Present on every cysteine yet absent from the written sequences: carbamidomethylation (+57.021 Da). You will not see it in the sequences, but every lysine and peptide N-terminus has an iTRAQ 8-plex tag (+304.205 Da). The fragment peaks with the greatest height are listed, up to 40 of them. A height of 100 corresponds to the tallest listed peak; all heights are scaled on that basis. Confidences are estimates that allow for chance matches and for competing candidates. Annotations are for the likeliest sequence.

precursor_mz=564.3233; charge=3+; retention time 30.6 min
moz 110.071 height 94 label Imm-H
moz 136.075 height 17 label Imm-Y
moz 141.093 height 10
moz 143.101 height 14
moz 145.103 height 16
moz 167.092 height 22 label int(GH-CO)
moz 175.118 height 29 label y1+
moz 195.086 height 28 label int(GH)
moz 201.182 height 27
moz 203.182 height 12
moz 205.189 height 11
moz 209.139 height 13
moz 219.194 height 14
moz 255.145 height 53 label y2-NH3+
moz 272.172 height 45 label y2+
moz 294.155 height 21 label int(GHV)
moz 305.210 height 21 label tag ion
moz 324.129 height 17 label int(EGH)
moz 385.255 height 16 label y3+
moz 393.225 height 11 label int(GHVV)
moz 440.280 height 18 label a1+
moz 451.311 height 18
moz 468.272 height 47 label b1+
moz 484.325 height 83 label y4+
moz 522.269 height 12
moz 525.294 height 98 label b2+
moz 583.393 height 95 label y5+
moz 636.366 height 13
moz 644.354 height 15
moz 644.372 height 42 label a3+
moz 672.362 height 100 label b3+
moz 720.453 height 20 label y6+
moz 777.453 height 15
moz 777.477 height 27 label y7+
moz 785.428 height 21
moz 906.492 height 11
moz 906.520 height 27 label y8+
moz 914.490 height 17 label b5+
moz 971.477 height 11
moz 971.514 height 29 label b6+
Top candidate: YGFIEGHVVIPR
Chance of being right: 0.99
Modifications: only the fixed ones
Formula: C73[13C]7H123N20[15N]O19
Share of listed intensity explained: 81%
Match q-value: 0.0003
Organism: Felis catus
Measured neutral mass: 1689.948 Da

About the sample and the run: The sample under study is from Felis catus. Experimental condition: time: 7 days post-infection. Enzyme: trypsin. The instrument used was TripleTOF 5600.